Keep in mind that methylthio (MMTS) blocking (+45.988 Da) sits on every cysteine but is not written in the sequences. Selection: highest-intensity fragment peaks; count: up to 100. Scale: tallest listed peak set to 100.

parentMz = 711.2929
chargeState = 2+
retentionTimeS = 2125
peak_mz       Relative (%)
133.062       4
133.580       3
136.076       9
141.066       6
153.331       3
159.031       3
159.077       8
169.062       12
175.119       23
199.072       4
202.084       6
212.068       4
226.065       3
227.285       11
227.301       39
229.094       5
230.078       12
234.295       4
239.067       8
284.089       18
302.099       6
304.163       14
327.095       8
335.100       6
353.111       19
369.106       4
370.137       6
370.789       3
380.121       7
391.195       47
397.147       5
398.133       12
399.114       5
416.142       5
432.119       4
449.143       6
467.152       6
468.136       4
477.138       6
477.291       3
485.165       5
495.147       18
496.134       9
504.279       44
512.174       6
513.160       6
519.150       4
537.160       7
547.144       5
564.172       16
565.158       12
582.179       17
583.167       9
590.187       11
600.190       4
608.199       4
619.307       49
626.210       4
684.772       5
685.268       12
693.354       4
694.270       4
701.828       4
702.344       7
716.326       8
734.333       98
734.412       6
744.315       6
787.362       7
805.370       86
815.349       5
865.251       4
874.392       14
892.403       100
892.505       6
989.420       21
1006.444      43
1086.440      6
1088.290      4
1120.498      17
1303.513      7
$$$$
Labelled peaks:
* 175.119 = y_1+
* 304.163 = y_2+
* 391.195 = y_3+
* 504.279 = y_4+
* 619.307 = y_5+
* 734.333 = y_6+
* 805.370 = y_7+
* 892.403 = y_8+
* 1006.444 = y_9+
* 1120.498 = y_10+
* 302.099 = b_3+
* 416.142 = b_4+
* 716.326 = y_6-H2O+
* 787.362 = y_7-H2O+
* 874.392 = y_8-H2O+
* 989.420 = y_9-NH3+
* 169.062 = b_2-H2O+
* 284.089 = b_3-H2O+
* 398.133 = b_4-H2O+
* 399.114 = b_4-NH3+
* 512.174 = b_5-H2O+
* 513.160 = b_5-NH3+
* 600.190 = b_6-NH3+
* 159.077 = a_2+
* 202.084 = int. NS
* 229.094 = int. NN
* 230.078 = int. DN
Peptide call: EGDNNSADDLSER (firm)
Molecular formula: C53H84N18O28
Calculated mass: 1420.5702 Da
Share of listed intensity explained: 63%
Bonds covered: 10 of 12
Measured neutral mass: 1420.571 Da

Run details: Species of origin: Arabidopsis thaliana. Experimental condition: strain: Col-0; material: seedlings, 7-day-old; extract: streptavidin pull-down of biotinylated proteins, on-bead trypsin digest. The protease here was trypsin. Measured on Orbitrap Exploris 480 (HCD).